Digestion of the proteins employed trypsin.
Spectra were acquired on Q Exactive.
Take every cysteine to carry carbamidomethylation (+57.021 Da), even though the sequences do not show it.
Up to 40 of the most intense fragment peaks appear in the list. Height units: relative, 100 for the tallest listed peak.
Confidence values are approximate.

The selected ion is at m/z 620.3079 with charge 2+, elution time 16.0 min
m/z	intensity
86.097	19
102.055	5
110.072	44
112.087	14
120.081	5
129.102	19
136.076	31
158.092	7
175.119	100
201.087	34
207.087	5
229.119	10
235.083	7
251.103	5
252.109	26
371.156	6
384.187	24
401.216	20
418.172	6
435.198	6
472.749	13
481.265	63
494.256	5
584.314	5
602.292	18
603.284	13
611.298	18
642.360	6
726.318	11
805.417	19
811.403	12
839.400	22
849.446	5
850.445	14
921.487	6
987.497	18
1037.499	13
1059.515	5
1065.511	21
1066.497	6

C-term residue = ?
Arginine, i.e. R.

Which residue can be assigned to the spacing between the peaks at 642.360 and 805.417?
That is a gap of 163.057, so it matches tyrosine (Y) (residue mass 163.063).

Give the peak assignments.
175.12 (y1), 481.27 (y7++), 136.08 (Y immonium), 384.19 (y3-NH3), 839.40 (b6), 1065.51 (b8), 401.22 (y3), 805.42 (y6), 86.10 (L/I immonium), 611.30 (precursor-H2O++), 112.09 (R-NH3 immonium), 472.75 (y7-NH3++), 726.32 (b5), 158.09 (y1-NH3), 642.36 (y5), 418.17 (b3-NH3), 435.20 (b3), 102.06 (E immonium), 251.10 (a2), 1059.52 (y8-NH3)

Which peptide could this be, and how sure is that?
YDRYQIPER (99%)